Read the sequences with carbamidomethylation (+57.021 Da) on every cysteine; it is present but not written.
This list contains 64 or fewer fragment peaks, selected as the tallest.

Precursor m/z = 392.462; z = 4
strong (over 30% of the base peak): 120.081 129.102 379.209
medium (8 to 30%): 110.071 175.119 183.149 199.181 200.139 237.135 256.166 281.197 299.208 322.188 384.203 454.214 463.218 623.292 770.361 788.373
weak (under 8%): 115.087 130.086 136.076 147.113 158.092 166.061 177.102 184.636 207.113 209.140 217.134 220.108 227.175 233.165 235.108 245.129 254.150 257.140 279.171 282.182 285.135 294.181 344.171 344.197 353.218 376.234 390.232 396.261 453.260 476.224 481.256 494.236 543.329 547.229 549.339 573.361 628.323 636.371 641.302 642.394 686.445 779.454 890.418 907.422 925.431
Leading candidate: AKVPFVHFFDGFR
Posterior probability: 99%
Modifications: none; Chemical formula: C78H107N19O16; Calculated mass: 1565.8143 Da; Backbone bonds with an ion: 11 of 12; Precursor neutral mass: 1565.819 Da; Stretches of unproven order: A1-K2
Assigned peaks: 110.071 = imm(H), 120.081 = imm(F), 158.092 = y1-NH3+, 175.119 = y1+, 200.139 = b2+, 209.140 = int(VH-CO), 217.134 = int(PF-CO), 237.135 = int(VH), 245.129 = int(PF), 257.140 = int(HF-CO), 281.197 = b3-H2O+, 282.182 = b3-NH3+, 285.135 = int(HF), 299.208 = b3+, 322.188 = y2+, 344.197 = int(VPF), 379.209 = y3+, 384.203 = int(FVH), 390.232 = b7++, 396.261 = b4+, 454.214 = y7-H2O++, 463.218 = y7++, 476.224 = y4-H2O+, 481.256 = int(PFVH), 494.236 = y4+, 543.329 = b5+, 547.229 = int(HFFD), 623.292 = y5-H2O+, 628.323 = int(PFVHF), 641.302 = y5+, 642.394 = b6+, 770.361 = y6-H2O+, 779.454 = b7+, 788.373 = y6+, 907.422 = y7-H2O+, 925.431 = y7+

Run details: The protease here was trypsin. The fragmentation method was HCD, and the measurements were made on Orbitrap Exploris 480.